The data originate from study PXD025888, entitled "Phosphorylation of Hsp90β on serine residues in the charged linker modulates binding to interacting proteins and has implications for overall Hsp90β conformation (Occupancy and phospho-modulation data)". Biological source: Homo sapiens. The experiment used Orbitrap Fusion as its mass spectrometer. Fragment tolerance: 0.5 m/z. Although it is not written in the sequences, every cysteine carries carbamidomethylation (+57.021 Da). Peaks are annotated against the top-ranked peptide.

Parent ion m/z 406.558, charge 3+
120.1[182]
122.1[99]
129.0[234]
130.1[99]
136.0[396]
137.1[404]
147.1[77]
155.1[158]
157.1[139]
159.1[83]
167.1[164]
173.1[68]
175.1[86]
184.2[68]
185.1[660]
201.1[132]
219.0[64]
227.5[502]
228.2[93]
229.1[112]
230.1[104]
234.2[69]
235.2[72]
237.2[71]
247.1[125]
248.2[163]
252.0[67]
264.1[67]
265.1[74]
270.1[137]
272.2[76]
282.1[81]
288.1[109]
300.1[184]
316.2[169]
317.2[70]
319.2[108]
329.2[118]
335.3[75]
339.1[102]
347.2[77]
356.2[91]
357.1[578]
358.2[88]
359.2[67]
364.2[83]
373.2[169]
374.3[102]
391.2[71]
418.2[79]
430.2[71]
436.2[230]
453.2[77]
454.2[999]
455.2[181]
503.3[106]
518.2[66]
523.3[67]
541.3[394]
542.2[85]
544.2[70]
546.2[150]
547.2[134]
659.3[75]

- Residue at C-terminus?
  Arginine (R)

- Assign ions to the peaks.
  [(185.1, "y1"), (300.1, "y2"), (357.1, "y3"), (454.2, "y4"), (227.5, "y4(2+)"), (541.3, "y5"), (167.1, "y1-H2O"), (282.1, "y2-H2O"), (436.2, "y4-H2O"), (523.3, "y5-H2O"), (248.2, "b2-NH3"), (347.2, "b3-NH3"), (659.3, "b6-H2O"), (237.2, "a2"), (247.1, "b2-H2O or b4(2+)"), (339.1, "y3-H2O or b6(2+)"), (364.2, "b3 or y10(3+)"), (358.2, "y3 isotope"), (455.2, "y4 isotope"), (542.2, "y5 isotope")]

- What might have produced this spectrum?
  QK[+8.0142]VEALSPGDR[+10.0083]
Est. probability: 0.99